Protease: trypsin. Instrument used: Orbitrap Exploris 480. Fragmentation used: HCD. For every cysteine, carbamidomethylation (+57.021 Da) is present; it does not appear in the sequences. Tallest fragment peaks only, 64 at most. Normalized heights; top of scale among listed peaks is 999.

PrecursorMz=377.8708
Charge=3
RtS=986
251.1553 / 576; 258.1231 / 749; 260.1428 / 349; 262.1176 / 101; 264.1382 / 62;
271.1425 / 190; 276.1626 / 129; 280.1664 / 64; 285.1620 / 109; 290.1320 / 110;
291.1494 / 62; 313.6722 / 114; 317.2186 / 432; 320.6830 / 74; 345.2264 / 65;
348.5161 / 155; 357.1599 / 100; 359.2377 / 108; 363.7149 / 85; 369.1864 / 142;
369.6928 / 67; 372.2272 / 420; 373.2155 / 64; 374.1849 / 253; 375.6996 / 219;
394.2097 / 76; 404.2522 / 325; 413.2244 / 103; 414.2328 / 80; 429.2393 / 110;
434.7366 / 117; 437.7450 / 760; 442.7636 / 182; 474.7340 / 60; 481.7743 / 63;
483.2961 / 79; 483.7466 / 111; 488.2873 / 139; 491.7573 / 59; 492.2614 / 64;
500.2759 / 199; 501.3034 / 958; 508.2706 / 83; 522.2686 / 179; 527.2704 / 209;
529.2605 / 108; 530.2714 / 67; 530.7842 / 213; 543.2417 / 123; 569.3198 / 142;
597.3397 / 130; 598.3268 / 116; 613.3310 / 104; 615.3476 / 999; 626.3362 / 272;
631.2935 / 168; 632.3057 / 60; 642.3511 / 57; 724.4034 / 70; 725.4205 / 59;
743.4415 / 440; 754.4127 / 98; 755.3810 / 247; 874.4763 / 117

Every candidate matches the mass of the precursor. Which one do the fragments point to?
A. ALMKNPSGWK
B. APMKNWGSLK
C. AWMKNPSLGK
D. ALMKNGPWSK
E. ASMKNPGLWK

Best fit: C
In terms of matched b and y ions, the counts are 1 for A, 2 for B, 11 for C, 1 for D and 1 for E.

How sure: 99%
Fragment assignments: 251.1553 y5(2+), 258.1231 b2, 260.1428 int MK, 317.2186 y3, 363.7149 y7-NH3(2+), 372.2272 y7(2+), 374.1849 int MKN, 404.2522 y4, 437.7450 y8(2+), 483.2961 y5-H2O, 501.3034 y5, 522.2686 y9-NH3(2+), 530.7842 y9(2+), 597.3397 y6-H2O, 615.3476 y6, 743.4415 y7, 874.4763 y8